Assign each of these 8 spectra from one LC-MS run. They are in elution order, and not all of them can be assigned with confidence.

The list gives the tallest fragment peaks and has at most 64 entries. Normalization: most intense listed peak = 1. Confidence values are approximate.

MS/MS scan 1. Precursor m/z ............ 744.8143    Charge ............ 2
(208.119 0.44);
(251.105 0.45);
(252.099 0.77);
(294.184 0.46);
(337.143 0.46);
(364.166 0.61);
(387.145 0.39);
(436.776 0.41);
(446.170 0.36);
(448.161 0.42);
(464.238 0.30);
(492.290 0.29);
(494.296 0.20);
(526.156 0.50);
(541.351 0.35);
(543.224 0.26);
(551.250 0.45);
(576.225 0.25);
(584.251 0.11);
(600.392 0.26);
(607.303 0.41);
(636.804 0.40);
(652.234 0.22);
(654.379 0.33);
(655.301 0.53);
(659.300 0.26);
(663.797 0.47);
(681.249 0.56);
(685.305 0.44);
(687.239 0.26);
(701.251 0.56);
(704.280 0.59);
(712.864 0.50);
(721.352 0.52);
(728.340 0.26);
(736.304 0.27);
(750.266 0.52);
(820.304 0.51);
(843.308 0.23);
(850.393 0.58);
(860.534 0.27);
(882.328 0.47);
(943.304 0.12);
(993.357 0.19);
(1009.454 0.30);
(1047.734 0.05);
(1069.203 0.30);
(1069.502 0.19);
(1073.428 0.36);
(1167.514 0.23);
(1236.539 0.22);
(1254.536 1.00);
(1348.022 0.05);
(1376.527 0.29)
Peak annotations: y2 at 294.184, y4 at 492.290, y5 at 607.303, y6 at 721.352, y7 at 850.393, y9 at 1167.514, y9^2+ at 584.251, y10 at 1254.536, b7 at 882.328, y10-18 at 1236.539, b6-18 at 750.266, parent-17^2+ at 736.304, W[Oxidation]EN internal at 446.170
Peptide: YASDW[Oxidation]ENDPTFK, 75%; or other, 25%

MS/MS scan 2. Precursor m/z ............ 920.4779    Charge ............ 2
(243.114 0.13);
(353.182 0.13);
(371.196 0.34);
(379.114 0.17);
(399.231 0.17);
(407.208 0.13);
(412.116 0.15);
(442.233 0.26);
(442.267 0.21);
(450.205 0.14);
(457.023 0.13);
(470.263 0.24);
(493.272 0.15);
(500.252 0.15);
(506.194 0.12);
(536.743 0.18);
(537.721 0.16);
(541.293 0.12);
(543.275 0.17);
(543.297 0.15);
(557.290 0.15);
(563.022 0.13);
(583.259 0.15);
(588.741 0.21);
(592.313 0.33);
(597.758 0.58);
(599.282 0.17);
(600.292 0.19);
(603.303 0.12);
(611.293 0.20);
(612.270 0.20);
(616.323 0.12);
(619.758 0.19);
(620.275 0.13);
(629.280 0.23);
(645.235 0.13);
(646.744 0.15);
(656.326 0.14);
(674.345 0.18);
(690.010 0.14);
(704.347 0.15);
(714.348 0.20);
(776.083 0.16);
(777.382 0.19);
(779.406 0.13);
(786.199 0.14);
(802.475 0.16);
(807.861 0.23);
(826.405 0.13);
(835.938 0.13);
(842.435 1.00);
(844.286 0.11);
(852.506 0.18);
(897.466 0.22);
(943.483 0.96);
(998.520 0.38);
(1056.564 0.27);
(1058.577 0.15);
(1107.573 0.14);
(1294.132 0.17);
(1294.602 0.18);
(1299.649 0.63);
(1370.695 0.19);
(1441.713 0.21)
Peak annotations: y8 at 842.435, y9 at 943.483, y10 at 1056.564, y13 at 1299.649, y14 at 1370.695, y15 at 1441.713, b4 at 399.231, b5 at 470.263, b6 at 541.293, b7 at 656.326, b10 at 897.466, b11 at 998.520, y16-17^2+ at 777.382, y17-18^2+ at 826.405, a5 at 442.267
Peptide: AVVEAAN[Deamidated]GALTPEADAALR, 85%; or other, 15%
Chemical formula: C78H130N22O29
Calculated monoisotopic mass: 1838.9374 Da
Residues the ladder does not order: A1-E4, G8-A9, P12-R19

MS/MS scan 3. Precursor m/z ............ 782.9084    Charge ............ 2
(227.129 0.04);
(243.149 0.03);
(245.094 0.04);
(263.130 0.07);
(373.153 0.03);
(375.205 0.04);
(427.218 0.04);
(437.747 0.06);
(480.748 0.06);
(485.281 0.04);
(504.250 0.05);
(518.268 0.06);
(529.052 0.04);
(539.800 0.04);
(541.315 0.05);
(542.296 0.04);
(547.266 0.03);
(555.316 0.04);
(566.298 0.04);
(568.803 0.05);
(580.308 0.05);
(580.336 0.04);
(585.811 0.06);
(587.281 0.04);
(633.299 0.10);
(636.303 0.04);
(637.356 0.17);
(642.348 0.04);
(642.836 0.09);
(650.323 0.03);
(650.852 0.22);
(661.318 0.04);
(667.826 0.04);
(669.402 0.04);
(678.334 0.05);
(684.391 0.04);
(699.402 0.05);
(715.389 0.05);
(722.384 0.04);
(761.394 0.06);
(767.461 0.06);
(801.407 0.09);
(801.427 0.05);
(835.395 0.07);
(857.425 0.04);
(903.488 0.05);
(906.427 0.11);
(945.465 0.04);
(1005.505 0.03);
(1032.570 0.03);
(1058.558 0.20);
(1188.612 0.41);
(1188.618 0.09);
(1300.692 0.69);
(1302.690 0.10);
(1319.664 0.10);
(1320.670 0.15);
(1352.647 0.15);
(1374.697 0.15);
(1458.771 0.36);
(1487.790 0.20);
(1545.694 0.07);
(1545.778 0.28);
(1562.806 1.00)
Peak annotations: y3 at 375.205, y4 at 504.250, y7 at 801.407, y11 at 1319.664, b2 at 243.149, b4 at 518.268, b5 at 633.299, b6 at 761.394, b9 at 1058.558, b11 at 1300.692, b11^2+ at 650.852, y12-18^2+ at 715.389, PTVE internal at 427.218, y11 isotope at 1320.670
Peptide: NKQFDKPTVEIWG picked at isotope +3, 99%
Chemical formula: C72H108N18O21
Calculated monoisotopic mass: 1560.7936 Da
Residues the ladder does not order: N1-K2, Q3-F4, P7-V9, W12-G13

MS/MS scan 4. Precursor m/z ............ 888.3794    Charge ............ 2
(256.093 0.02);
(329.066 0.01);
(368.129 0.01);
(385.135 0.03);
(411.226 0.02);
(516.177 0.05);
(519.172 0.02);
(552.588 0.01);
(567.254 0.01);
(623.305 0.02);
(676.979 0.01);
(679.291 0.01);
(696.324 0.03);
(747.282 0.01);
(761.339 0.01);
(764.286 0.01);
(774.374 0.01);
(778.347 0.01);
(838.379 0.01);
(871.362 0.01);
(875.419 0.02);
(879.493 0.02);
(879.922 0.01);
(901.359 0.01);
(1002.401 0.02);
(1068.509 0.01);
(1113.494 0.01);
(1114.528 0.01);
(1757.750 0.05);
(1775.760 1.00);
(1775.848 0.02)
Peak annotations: y3 at 411.226, y6 at 774.374, y7 at 875.419, y11^2+ at 696.324, b3 at 256.093, b4 at 385.135, b5 at 516.177, b7 at 764.286, b8 at 901.359, b9 at 1002.401, parent at 1775.760
Peptide: TN[Ammonia-loss]GEMFTHTFSETYK, 70%; or other, 30%

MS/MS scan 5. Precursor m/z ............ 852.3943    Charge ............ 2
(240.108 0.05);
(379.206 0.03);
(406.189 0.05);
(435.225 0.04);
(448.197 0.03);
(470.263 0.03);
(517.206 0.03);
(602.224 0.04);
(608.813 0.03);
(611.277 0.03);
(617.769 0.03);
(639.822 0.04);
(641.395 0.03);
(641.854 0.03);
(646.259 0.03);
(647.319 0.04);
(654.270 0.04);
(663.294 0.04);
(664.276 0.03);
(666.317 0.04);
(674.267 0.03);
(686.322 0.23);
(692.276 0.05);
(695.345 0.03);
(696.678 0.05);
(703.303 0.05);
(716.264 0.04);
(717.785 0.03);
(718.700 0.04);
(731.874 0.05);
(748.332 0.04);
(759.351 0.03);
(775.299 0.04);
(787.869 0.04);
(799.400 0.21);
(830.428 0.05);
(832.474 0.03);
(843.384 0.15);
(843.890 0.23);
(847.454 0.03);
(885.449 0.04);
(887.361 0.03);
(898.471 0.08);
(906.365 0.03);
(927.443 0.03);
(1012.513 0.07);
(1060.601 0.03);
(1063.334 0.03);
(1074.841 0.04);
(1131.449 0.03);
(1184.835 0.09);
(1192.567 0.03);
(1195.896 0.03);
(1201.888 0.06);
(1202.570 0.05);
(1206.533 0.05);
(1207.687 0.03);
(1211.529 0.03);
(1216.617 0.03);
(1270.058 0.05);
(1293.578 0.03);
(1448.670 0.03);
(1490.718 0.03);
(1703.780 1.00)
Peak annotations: y6 at 686.322, y7 at 799.400, y8 at 898.471, y9 at 1012.513, y11 at 1216.617, y11^2+ at 608.813, y12^2+ at 666.317, y13^2+ at 759.351, y14^2+ at 787.869, b6 at 692.276, b6-18 at 674.267, b8-18 at 887.361, parent-18^2+ at 843.384, parent-17^2+ at 843.890, parent at 1703.780
Peptide: EGWN[Deamidated]GFNVIHDTASR, 98%
Chemical formula: C74H106N22O25
Calculated monoisotopic mass: 1702.7699 Da
Residues the ladder does not order: G5-F6, H10-R15

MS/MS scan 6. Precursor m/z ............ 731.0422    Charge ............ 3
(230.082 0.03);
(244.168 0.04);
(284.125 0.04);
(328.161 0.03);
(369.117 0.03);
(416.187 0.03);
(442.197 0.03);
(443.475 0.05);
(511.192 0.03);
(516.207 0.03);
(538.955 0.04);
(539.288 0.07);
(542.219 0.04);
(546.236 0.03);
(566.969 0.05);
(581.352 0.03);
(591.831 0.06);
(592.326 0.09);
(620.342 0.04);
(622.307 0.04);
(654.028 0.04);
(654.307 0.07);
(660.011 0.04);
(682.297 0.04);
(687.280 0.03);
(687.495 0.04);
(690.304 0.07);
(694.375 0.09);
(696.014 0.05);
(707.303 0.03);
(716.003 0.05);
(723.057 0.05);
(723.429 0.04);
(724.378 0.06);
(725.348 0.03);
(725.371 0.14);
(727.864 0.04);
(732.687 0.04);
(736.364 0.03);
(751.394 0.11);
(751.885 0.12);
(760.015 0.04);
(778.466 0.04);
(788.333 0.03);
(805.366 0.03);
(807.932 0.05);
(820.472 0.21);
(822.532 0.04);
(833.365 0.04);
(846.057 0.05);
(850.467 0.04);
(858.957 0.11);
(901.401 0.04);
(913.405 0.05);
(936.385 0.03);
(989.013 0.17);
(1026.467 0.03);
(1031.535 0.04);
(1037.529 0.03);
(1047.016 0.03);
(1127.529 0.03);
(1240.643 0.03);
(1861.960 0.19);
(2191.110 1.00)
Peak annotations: y5 at 581.352, y7 at 723.429, y11^2+ at 591.831, y12^2+ at 620.342, y14^2+ at 751.394, y15^2+ at 807.932, y18^2+ at 989.013, y19-18^2+ at 1037.529, parent-17^3+ at 725.371, parent at 2191.110
Peptide: VN[Deamidated]NFTLN[Deamidated]FGPQHPAAHGVLR, 70%; or VNNFTLNFGPQ[Deamidated]HPAAHGVLR picked at isotope +1, 10%; or other, 20%

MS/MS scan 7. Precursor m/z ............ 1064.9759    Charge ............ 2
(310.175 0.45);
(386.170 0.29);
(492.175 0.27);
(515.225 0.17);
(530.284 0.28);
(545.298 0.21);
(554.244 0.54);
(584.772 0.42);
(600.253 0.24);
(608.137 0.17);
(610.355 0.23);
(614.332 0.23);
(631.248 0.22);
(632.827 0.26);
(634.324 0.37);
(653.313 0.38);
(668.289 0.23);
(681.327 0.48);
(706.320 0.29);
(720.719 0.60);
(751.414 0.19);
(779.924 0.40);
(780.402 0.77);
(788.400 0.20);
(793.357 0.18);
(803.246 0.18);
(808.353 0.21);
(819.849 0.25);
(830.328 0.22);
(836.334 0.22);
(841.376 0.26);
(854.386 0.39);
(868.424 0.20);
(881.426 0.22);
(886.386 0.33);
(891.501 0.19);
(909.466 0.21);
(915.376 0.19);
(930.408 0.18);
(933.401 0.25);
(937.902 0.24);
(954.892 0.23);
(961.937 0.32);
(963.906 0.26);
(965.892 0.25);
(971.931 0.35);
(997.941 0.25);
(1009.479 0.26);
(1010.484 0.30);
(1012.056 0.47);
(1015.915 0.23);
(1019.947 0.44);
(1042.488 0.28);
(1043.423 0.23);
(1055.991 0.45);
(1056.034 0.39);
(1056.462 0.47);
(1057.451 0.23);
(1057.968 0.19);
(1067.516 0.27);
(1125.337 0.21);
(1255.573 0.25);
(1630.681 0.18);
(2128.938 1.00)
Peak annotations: y2 at 310.175, y4 at 554.244, y5 at 653.313, y7 at 881.426, y8 at 1009.479, parent-17^2+ at 1056.462, parent at 2128.938, y8 isotope at 1010.484
Peptide: TSQNSELN[Deamidated]NMQDLVEDYK, 15%; or TSQNSELNNMQDLVEDYK picked at isotope +1, 15%; or TSQN[Deamidated]SELNNMQDLVEDYK, 15%; or TSQ[Deamidated]NSELNNMQDLVEDYK, 10%; or other, 45%

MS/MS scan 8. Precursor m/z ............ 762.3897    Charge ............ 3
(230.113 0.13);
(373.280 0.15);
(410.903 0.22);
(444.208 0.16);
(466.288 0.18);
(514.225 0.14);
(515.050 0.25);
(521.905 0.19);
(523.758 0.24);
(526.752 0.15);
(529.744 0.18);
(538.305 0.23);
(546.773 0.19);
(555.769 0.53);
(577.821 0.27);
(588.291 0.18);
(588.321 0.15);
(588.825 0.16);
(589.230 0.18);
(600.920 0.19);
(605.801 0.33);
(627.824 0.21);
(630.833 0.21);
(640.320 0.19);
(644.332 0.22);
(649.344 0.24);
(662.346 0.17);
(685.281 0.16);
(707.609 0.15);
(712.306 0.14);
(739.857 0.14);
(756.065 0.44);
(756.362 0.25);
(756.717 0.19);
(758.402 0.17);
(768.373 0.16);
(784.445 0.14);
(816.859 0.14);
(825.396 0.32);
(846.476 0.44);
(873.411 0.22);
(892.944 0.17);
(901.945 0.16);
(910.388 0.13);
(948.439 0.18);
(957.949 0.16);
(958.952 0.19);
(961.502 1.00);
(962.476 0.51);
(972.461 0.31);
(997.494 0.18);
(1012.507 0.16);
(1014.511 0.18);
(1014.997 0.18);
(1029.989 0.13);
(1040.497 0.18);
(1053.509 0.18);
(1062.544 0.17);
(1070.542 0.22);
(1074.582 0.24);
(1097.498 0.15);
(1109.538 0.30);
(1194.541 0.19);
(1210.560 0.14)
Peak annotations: -
Peptide: no reliable match

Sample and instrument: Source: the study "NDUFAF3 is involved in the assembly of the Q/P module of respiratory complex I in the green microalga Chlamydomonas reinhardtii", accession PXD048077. Species sampled: Chlamydomonas reinhardtii. Purified mitochondria lysed in DDM/Triton buffer; FLAG or Protein G (anti-TYKY) immunoprecipitation; eluates reduced, alkylated, trypsin digested; nanoElute 2 on Aurora C18 column, 70 min gradient, TIMS-TOF Pro 2, DDA. Conditions of this sample: material: purified mitochondria; extract: immunoprecipitation eluate. Protein cleavage by trypsin. Acquisition was done on Q Exactive.